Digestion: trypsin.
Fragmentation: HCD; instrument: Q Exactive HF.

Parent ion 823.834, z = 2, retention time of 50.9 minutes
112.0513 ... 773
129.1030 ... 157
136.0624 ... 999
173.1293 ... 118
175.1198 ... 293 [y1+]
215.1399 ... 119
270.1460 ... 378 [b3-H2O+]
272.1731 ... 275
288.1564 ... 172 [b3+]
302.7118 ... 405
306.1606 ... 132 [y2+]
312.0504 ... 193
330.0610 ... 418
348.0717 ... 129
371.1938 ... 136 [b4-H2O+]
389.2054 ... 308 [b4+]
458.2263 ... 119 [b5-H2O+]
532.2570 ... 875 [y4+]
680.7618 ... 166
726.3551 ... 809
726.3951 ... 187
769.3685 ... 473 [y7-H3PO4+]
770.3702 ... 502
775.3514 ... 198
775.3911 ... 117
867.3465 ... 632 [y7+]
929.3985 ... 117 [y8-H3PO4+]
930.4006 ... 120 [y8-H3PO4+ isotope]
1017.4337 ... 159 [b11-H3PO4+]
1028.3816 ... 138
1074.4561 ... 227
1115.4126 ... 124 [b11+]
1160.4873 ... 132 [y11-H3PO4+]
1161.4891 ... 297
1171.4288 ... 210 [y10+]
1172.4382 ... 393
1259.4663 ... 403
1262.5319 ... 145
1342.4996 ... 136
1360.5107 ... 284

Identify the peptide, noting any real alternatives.
SSITSGSC[Carbamidomethyl]PGT[Phospho]PEMR - 0.99